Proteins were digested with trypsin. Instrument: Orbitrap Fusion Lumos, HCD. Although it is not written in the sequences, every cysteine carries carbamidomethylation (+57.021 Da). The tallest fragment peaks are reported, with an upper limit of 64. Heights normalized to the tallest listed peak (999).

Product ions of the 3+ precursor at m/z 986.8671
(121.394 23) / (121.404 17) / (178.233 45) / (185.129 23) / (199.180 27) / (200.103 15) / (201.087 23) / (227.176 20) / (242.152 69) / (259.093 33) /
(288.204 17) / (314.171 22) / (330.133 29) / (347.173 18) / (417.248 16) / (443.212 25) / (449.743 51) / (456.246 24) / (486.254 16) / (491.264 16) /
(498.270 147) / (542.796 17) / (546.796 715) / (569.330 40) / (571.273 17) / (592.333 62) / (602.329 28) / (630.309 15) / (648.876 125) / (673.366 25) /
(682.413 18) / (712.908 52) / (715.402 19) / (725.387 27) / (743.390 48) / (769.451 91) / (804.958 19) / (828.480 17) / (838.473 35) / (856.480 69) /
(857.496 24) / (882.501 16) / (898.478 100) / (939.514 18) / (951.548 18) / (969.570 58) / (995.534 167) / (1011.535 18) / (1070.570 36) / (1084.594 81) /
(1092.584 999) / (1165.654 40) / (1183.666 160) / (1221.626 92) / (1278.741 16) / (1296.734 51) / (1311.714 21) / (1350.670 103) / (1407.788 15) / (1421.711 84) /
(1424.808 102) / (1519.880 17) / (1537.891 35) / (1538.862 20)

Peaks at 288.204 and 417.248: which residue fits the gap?
The difference is 129.044, which corresponds to glutamate (E), residue mass 129.043.

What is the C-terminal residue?
R = arginine.

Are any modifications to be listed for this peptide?
None.

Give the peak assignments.
LA internal 185.129 | a(2) 199.180 | QA internal 200.103 | AE internal 201.087 | b(2) 227.176 | LQ internal 242.152 | EE internal 259.093 | y(2) 288.204 | LAE internal 314.171 | AEE internal 330.133 | y(3) 417.248 | LAEE internal 443.212 | y(8)^2+ 449.743 | DVLQ internal 456.246 | b(5) 486.254 | PPPQA internal 491.264 | y(9)^2+ 498.270 | y(10)^2+ 546.796 | y(5) 602.329 | b(7) 630.309 | y(6) 673.366 | a(8) 715.402 | b(8)-H2O 725.387 | b(8) 743.390 | b(9)-H2O 838.473 | b(9) 856.480 | y(8) 898.478 | b(10)-H2O 951.548 | b(10) 969.570 | y(9) 995.534 | b(11) 1084.594 | y(10) 1092.584 | b(12)-H2O 1165.654 | b(12) 1183.666 | y(11) 1221.626 | b(13)-H2O 1278.741 | y(12) 1350.670 | b(14)-NH3 1407.788 | y(13) 1421.711 | b(14) 1424.808 | b(15)-H2O 1519.880 | b(15) 1537.891

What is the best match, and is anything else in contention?
LLGSDGSLLLDVLQLAEEPPPQAGQELR 99%

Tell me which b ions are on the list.
b2, b5, b7, b8, b9, b10, b11, b12, b14 and b15.